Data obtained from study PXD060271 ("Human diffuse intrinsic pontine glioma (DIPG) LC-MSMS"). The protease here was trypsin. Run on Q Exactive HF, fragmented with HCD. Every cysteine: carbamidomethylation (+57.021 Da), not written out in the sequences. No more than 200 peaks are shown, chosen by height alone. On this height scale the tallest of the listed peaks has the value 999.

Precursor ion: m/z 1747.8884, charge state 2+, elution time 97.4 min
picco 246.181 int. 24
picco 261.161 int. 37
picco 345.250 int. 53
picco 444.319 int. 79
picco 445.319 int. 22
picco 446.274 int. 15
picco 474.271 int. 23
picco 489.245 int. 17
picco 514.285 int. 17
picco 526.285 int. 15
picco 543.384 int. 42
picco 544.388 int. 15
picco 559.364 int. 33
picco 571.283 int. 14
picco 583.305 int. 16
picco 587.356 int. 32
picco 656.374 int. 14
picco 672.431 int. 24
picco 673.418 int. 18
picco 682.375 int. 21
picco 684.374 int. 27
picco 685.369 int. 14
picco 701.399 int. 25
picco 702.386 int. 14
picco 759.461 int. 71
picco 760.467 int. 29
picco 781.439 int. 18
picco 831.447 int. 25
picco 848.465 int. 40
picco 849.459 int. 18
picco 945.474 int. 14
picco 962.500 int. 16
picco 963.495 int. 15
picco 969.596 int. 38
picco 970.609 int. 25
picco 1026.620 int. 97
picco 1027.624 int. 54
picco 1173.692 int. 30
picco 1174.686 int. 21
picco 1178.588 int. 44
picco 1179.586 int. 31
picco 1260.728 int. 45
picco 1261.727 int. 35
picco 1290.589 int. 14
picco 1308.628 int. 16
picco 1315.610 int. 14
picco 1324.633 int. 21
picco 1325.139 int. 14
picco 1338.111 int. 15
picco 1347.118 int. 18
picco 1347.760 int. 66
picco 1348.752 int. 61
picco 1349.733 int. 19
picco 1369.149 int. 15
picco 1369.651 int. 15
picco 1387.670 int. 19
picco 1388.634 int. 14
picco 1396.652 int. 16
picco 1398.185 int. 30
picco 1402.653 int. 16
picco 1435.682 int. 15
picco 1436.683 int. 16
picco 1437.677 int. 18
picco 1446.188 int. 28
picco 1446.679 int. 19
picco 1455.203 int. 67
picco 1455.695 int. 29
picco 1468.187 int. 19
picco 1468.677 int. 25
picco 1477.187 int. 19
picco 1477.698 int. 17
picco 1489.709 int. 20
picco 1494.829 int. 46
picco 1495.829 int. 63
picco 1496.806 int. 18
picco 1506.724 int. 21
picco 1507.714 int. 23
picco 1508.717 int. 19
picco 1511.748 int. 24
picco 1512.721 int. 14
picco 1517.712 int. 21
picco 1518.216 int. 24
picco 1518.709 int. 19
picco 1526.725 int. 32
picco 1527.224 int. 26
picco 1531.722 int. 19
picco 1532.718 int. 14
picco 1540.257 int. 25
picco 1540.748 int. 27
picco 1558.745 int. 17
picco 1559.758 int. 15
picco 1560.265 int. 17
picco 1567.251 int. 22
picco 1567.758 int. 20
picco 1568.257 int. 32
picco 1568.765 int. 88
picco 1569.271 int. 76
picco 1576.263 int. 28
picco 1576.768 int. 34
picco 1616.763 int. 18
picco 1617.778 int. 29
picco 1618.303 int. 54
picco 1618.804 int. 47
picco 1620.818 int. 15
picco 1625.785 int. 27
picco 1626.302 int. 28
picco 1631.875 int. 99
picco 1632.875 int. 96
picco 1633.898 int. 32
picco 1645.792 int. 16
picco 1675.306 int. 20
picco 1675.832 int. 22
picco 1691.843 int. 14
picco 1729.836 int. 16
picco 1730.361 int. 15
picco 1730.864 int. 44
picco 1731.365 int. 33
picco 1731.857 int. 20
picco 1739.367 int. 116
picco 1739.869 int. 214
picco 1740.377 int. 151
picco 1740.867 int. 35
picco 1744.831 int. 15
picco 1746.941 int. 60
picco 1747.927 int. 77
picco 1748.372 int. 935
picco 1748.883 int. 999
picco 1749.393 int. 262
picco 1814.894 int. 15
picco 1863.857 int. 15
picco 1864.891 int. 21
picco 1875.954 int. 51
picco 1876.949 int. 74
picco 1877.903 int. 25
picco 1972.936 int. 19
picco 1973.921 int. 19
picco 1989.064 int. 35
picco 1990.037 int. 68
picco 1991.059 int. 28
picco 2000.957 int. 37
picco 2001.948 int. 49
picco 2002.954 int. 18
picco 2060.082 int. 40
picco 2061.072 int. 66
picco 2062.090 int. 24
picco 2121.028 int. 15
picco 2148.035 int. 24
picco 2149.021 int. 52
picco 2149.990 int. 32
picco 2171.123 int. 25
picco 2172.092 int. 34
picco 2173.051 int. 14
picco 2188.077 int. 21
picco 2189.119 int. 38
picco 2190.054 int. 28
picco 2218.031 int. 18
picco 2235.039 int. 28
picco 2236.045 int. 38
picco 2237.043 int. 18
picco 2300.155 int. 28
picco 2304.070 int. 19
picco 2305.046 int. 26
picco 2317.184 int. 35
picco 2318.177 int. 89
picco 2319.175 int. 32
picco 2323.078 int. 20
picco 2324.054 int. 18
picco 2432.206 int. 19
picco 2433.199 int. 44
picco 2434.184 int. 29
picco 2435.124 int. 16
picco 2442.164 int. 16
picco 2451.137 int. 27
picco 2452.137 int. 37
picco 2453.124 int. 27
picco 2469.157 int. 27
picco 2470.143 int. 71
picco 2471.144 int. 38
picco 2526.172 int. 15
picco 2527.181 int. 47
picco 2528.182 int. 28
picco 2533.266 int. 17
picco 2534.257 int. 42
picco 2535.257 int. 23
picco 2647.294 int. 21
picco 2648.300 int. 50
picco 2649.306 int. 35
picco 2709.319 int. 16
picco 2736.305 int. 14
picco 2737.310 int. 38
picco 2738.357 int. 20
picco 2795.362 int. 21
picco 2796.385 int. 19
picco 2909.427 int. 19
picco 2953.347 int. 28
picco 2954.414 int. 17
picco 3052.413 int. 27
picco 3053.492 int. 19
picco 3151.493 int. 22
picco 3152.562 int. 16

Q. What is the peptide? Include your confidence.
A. LFVGGLNFNTDEQALEDHFSSFGPISEVVVVK
Reliability: confident
Close rivals: nothing close

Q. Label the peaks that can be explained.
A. 246.18 y2, 261.16 b2, 345.25 y3, 444.32 y4, 445.32 y4 13C, 446.27 a5, 474.27 b5, 489.25 internal-LNFN, 526.29 internal-PISEV, 543.38 y5, 544.39 y5 13C, 559.36 a6, 587.36 b6, 672.43 y6, 684.37 b7-NH3, 701.40 b7, 759.46 y7, 760.47 y7 13C, 831.45 b8-NH3, 848.47 b8, 945.47 b9-NH3, 962.50 b9, 963.50 b9 13C, 969.60 y9, 1026.62 y10, 1027.62 y10 13C, 1173.69 y11, 1174.69 y11 13C, 1178.59 b11, 1179.59 b11 13C, 1260.73 y12, 1261.73 y12 13C, 1290.59 b12-NH3, 1347.76 y13, 1348.75 y13 13C, 1435.68 b13, 1436.68 b13 13C, 1437.68 b13 13C2, 1446.19 y26-NH3++, 1446.68 y26-NH3++ 13C, 1468.19 b27-NH3++, 1468.68 b27-NH3++ 13C, 1489.71 b14-NH3, 1494.83 y14, 1495.83 y14 13C, 1506.72 b14, 1507.71 b14 13C, 1508.72 b14 13C2, 1517.71 b28-NH3++, 1518.22 b28-NH3++ 13C, 1518.71 b28-NH3++ 13C2, 1567.25 b29-NH3++, 1567.76 b29-NH3++ 13C, 1568.26 b29-NH3++ 13C2, 1568.77 b29-NH3++ 13C3, 1616.76 b30-NH3++, 1617.78 y30++, 1631.88 y15, 1632.88 y15 13C, 1730.86 b16-H2O, 1731.86 b16-H2O 13C, 1739.37 precursor-NH3++, 1739.87 precursor-NH3++ 13C, 1740.38 precursor-NH3++ 13C2, 1740.87 precursor-NH3++ 13C3, 1863.86 b17, 1875.95 y17, 1876.95 y17 13C, 1972.94 a18, 1989.06 y18, 2000.96 b18, 2001.95 b18 13C, 2002.95 b18 13C2, 2060.08 y19, 2061.07 y19 13C, 2062.09 y19 13C2, 2148.04 b19, 2149.02 b19 13C, 2171.12 y20-NH3, 2218.03 b20-NH3, 2235.04 b20, 2236.05 b20 13C, 2237.04 b20 13C2, 2300.16 y21-NH3, 2304.07 b21-H2O, 2317.18 y21, 2318.18 y21 13C, 2319.18 y21 13C2, 2432.21 y22, 2433.20 y22 13C, 2434.18 y22 13C2, 2451.14 b22-H2O, 2452.14 b22-H2O 13C, 2453.12 b22-H2O 13C2, 2469.16 b22, 2470.14 b22 13C, 2471.14 b22 13C2, 2526.17 b23, 2533.27 y23, 2534.26 y23 13C, 2535.26 y23 13C2, 2647.29 y24, 2648.30 y24 13C, 2649.31 y24 13C2, 2736.31 b25, 2737.31 b25 13C

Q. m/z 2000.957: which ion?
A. The signal at m/z 2000.957 corresponds to b18, namely the first 18 residues (LFVGGLNFNTDEQALEDH), charge 1+.

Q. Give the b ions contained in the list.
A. b2, b5, b6, b7, b8, b9, b11, b13, b14, b17, b18, b19, b20, b22, b23 and b25.